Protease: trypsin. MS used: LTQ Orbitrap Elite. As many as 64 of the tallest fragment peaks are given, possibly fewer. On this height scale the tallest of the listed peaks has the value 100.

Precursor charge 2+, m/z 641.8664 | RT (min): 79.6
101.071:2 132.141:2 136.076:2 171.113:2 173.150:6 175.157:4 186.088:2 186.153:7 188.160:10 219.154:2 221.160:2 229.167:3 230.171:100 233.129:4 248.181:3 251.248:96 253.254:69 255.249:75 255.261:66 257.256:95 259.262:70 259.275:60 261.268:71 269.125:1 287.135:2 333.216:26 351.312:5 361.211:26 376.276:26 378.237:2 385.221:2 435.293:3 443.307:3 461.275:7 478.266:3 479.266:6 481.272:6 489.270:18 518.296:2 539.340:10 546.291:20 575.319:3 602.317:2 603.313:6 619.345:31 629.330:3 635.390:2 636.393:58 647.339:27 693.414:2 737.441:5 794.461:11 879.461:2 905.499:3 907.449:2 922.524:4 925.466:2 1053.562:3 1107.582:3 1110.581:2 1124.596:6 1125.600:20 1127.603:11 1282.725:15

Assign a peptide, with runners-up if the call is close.
(+229.16)-MQGTPYK(+229.16)
Match confidence: confident, 99%

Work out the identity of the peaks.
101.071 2 imm. Q
132.141 2 n/a
136.076 2 imm. Y
171.113 2 n/a
173.150 6 n/a
175.157 4 n/a
186.088 2 n/a
186.153 7 n/a
188.160 10 n/a
219.154 2 n/a
221.160 2 n/a
229.167 3 n/a
230.171 100 intact tag
233.129 4 n/a
248.181 3 n/a
251.248 96 n/a
253.254 69 n/a
255.249 75 n/a
255.261 66 n/a
257.256 95 n/a
259.262 70 n/a
259.275 60 n/a
261.268 71 n/a
269.125 1 int(QGT-H2O)
287.135 2 int(QGT)
333.216 26 a1
351.312 5 n/a
361.211 26 b1
376.276 26 y1
378.237 2 n/a
385.221 2 n/a
435.293 3 n/a
443.307 3 n/a
461.275 7 a2
478.266 3 n/a
479.266 6 n/a
481.272 6 n/a
489.270 18 b2
518.296 2 a3
539.340 10 y2
546.291 20 b3
575.319 3 n/a
602.317 2 n/a
603.313 6 n/a
619.345 31 a4
629.330 3 b4-H2O
635.390 2 n/a
636.393 58 y3
647.339 27 b4
693.414 2 n/a
737.441 5 y4
794.461 11 y5
879.461 2 a6
905.499 3 y6-NH3
907.449 2 b6
922.524 4 y6
925.466 2 n/a
1053.562 3 n/a
1107.582 3 n/a
1110.581 2 n/a
1124.596 6 n/a
1125.600 20 n/a
1127.603 11 n/a
1282.725 15 precursor

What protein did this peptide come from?
Vitellogenin domain-containing protein (MGAL_10B076141, A0A8B6HLJ4), residues 210 to 216 (other genes whose proteins hold it: 1).